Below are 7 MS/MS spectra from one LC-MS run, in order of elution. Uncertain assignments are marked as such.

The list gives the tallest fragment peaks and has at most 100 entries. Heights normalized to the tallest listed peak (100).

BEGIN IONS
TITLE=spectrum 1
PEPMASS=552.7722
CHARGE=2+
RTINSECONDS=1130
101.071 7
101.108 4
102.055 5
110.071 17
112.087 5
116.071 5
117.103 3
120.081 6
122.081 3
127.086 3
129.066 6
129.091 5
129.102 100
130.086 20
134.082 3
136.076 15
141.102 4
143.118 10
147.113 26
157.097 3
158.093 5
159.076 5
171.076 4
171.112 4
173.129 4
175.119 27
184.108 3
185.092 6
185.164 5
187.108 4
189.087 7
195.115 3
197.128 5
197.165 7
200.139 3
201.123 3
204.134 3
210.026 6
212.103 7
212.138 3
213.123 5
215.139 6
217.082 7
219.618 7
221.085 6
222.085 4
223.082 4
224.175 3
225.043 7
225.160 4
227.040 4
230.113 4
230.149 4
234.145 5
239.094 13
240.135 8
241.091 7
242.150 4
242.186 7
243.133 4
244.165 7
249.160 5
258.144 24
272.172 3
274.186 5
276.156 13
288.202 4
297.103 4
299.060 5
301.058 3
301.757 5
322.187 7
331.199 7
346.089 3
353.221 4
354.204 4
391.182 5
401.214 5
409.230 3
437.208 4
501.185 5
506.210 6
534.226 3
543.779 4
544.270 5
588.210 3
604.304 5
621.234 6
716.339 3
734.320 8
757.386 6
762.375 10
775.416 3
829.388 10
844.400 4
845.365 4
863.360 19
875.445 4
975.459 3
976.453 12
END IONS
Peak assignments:
y1 +K 147.113
y2 +Q[Deamidated] 276.156
y3 +D 391.182
y4 +D 506.210
y5 +D 621.234
y6 +I 734.320
y7 +E 863.360
y8 +L 976.453
b2 +KL 242.186
b7 829.388
y1-H2O 129.102
y1-NH3 130.086
y2-H2O 258.144
b2-H2O 224.175
b2-NH3 225.160
b3-H2O 353.221
b3-NH3 354.204
b4-NH3^2 234.145
a1 101.108
int DDD 346.089
immonium E 102.055
Assignment: KLEIDDDQ[Deamidated]K (high, 90%)
Chemical formula: C46H77N11O20
Observed mass: 1103.530 Da

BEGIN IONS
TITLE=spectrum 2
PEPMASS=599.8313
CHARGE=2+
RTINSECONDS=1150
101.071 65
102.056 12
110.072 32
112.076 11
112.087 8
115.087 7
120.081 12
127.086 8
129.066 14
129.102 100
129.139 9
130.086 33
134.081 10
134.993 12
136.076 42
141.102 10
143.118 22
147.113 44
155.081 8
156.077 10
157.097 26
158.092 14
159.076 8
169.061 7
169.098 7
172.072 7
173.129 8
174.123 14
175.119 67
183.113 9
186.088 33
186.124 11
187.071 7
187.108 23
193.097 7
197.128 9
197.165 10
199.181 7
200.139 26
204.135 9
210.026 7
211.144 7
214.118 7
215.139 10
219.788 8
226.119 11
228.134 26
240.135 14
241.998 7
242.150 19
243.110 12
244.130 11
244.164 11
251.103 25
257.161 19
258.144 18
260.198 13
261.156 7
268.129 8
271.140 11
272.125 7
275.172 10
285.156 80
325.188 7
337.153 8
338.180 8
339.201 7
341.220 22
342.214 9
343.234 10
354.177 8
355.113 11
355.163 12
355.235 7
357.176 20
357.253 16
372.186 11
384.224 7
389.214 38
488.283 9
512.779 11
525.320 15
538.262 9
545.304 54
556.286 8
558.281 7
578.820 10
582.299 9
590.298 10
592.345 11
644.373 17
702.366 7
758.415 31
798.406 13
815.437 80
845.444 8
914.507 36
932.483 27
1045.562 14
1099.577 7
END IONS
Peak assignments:
y1 +K 147.113
y2 +Q 275.172
y3 +N 389.214
y4 +V 488.283
y5 +G 545.304
y6 +V 644.373
y7 +N 758.415
y8 +G 815.437
y9 +V 914.507
y11 +GQ 1099.577
b2 +VG 157.097
b3 +Q 285.156
b4 +V 384.224
y1-NH3 130.086
y2-NH3 258.144
y3-NH3 372.186
y8-NH3 798.406
b3-NH3 268.129
b6-NH3 538.262
a2 129.102
a3 257.161
int VGN 271.140
immonium Q 101.071
Assignment: VGQVGNVGVNQK (very high, 99%)
Chemical formula: C50H87N17O17
Observed mass: 1197.648 Da

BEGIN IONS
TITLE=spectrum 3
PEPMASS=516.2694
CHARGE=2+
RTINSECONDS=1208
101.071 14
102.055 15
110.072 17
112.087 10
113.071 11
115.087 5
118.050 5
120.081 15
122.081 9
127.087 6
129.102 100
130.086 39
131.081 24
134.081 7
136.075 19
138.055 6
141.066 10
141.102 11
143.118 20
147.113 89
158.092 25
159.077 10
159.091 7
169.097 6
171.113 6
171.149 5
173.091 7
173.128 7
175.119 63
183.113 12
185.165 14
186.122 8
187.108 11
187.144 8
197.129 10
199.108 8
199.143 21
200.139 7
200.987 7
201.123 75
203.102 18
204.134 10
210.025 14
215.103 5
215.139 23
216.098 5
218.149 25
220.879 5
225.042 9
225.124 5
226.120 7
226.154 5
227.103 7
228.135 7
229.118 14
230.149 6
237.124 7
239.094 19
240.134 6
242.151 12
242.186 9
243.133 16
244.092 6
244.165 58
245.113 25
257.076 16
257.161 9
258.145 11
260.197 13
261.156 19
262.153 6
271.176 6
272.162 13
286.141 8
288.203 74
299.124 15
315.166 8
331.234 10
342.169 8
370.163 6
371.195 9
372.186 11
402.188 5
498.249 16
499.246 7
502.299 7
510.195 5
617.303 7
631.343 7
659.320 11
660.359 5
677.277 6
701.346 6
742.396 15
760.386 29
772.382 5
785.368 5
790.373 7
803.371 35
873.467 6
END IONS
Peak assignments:
y1 +K 147.113
y2 +N 261.156
y4 +LQ 502.299
y5 +E 631.343
y6 +E 760.386
y7 +I 873.467
b1 +[Carbamidomethyl]-T 159.077
b2 +I 272.162
y1-H2O 129.102
y1-NH3 130.086
y3-NH3 372.186
a1 131.081
a2 244.165
int ELQ 371.195
immonium Q 101.071
immonium E 102.055
Assignment: [Carbamidomethyl]-TIEELQNK (high, 85%); alternatively something unlisted (very low, 15%)
Chemical formula: C43H74N12O17
Species: Homo sapiens
Observed mass: 1030.524 Da

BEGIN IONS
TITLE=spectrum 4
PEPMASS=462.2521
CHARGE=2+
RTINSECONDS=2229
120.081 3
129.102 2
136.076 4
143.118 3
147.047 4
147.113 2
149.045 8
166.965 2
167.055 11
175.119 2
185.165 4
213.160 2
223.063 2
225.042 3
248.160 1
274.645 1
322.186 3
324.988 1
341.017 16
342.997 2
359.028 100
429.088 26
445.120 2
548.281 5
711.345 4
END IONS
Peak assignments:
y1 +R 175.119
y2 +F 322.186
y4 +PE 548.281
y4^2 274.645
y5 +Y 711.345
b2 +VL 213.160
a2 185.165
immonium F 120.081
immonium Y 136.076
Assignment: VLYPEFR (moderate, 75%); alternatively something unlisted (very low, 25%)
Observed mass: 922.490 Da

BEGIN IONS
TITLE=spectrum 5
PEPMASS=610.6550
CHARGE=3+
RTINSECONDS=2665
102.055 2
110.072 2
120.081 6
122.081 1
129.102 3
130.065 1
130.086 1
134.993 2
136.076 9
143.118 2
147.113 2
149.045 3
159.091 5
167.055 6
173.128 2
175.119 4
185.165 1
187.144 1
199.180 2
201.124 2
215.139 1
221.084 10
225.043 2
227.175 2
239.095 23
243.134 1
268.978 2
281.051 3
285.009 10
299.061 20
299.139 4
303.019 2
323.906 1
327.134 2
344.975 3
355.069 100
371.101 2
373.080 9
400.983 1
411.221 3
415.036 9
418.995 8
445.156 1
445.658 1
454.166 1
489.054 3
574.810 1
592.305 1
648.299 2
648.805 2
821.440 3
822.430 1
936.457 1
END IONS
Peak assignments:
y1 +R 175.119
y7 821.440
y7^2 411.221
y8 +D 936.457
y10^2 +LV 574.810
b2 +YY 327.134
a2 299.139
immonium E 102.055
immonium H 110.072
immonium Y 136.076
Assignment: YYEIILVDPAH[Carbamidomethyl]NAVR (very low, 35%); alternatively something unlisted (moderate, 65%)
Observed mass: 1828.943 Da

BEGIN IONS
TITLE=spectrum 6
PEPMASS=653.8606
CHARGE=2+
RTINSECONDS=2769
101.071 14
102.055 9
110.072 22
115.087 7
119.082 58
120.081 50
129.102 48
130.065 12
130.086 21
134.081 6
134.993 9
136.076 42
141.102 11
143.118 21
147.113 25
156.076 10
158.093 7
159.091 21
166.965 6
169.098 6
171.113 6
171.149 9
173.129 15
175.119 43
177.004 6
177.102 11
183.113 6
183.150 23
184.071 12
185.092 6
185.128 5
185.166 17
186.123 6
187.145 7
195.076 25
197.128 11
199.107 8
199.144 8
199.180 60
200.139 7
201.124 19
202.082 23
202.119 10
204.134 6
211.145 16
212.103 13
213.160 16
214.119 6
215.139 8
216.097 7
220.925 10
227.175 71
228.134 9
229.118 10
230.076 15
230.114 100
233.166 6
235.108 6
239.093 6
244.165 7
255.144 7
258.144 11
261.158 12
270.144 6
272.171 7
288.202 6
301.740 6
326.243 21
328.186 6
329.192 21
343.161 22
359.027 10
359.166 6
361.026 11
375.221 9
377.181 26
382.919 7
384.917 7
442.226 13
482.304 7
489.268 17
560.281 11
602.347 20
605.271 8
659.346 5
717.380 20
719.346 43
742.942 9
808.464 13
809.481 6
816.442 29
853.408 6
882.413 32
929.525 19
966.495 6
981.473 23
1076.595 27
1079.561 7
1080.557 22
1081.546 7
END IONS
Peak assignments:
y1 +K 147.113
y3 +VE 375.221
y4 +N 489.268
y5 +L 602.347
y6 +D 717.380
y7 +V 816.442
y8 +L 929.525
y9 +F 1076.595
b2 +TQ 230.114
b3 +F 377.181
y1-H2O 129.102
y1-NH3 130.086
y2-H2O 258.144
b2-H2O 212.103
b3-H2O 359.166
a2 202.119
int LVD 328.186
int DLN 343.161
int VDLN 442.226
immonium Q 101.071
immonium E 102.055
immonium F 120.081
Assignment: TQFLVDLNVEK via the M+1 peak (very high, 99%)
Chemical formula: C59H96N14O19
Observed mass: 1305.707 Da (M+1 peak)

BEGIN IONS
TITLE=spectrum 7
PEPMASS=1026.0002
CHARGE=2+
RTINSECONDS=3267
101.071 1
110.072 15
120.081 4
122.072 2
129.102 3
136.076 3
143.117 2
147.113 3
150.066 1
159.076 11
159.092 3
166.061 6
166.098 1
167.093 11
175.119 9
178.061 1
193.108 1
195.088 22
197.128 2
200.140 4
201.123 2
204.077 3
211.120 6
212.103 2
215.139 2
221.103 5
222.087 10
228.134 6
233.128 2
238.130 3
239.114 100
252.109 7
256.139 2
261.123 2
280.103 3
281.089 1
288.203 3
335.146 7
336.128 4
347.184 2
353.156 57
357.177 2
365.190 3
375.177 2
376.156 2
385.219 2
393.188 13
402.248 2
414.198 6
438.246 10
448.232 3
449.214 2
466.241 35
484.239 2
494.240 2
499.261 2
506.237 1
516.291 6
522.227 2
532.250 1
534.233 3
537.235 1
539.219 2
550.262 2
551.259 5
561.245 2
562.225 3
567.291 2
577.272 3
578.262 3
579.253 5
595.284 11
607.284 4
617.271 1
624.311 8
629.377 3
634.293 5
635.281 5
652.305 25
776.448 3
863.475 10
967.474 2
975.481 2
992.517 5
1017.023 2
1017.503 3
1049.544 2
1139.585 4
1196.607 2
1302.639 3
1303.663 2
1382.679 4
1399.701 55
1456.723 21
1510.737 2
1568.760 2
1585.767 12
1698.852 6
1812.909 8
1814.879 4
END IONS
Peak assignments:
y1 +R 175.119
y2 +L 288.203
y3 +N 402.248
y4 +N 516.291
y5 +I 629.377
y6 +F 776.448
y7 +S 863.475
y8 +E 992.517
y9 +F 1139.585
y10 +Y 1302.639
y11 +P 1399.701
y12 +E[Carbamidomethyl] 1585.767
y13 +L 1698.852
y14 +N 1812.909
y15^2 +H 975.481
b2 +TH 239.114
b3 +N 353.156
b4 +L 466.241
b5 +E[Carbamidomethyl] 652.305
y3-NH3 385.219
y4-NH3 499.261
y11-NH3 1382.679
b2-H2O 221.103
b3-H2O 335.146
b3-NH3 336.128
b4-H2O 448.232
b4-NH3 449.214
b5-H2O 634.293
b5-NH3 635.281
a2 211.120
a4 438.246
a5 624.311
int NL-CO 200.140
int NL 228.134
int PY-CO 233.128
int HN 252.109
int PY 261.123
int HNL 365.190
int NLE[Carbamidomethyl] 414.198
int PYFE 537.235
int HNLE[Carbamidomethyl] 551.259
immonium H 110.072
immonium F 120.081
immonium Y 136.076
Assignment: THNLE[Carbamidomethyl]PYFESFINNLR (moderate, 75%); alternatively something unlisted (very low, 25%)
Observed mass: 2049.986 Da

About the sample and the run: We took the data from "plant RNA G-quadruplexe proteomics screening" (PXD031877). Organism: Arabidopsis thaliana. Conditions of this sample: material: 7-day-old seedling lysate. Cleavage enzyme: trypsin. The measurements were made on Q Exactive HF-X.